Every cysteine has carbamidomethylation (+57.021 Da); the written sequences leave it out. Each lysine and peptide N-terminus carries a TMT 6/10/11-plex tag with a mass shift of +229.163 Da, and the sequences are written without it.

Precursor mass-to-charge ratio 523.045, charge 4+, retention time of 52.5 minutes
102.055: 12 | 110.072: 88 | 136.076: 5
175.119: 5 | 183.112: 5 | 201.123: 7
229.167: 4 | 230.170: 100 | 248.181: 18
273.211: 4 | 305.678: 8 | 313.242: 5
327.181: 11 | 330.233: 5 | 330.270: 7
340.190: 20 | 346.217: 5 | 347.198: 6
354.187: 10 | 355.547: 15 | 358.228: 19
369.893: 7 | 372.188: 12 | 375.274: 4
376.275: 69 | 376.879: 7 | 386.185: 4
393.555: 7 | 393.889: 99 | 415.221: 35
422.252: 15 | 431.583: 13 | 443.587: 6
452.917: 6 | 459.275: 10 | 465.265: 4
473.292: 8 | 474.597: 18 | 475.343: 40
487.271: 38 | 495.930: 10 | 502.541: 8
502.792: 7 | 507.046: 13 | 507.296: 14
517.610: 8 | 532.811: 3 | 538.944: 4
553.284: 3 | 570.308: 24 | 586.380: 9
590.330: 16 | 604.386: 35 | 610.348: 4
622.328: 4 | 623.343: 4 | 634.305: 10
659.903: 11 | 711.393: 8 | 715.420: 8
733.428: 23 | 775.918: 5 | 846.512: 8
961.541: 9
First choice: QEM[+15.9949]HKDLEEVK - very strong, 99%
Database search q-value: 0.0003
Source protein: Apolipoprotein A-I (APOA1, P15497)
Protein positions: 107-117
Neutral mass: 2088.151 Da
Fragment matches:
mz,ion
102.055,immonium E
110.072,immonium H
230.170,cleaved tag
330.233,a1
358.228,b1
376.275,y1
376.879,b5 3+
386.185,b4 2+
415.221,b6 3+
452.917,b7 3+
459.275,a2
473.292,int(KD)
475.343,y2
487.271,b2
495.930,b8 3+
507.046,precursor-CH4SO 4+
507.296,precursor-CH4SO 4+ iso1
538.944,b9 3+
570.308,b3-CH4SO
586.380,y3-H2O
604.386,y3
610.348,int(HKD)
622.328,b6 2+
634.305,b3
659.903,y7 2+
715.420,y4-H2O
733.428,y4
846.512,y5
961.541,y6

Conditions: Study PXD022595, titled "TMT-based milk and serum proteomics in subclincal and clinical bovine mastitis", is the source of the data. The sample was prepared from Bos taurus. The proteins had been digested by trypsin. Recorded on Q Exactive.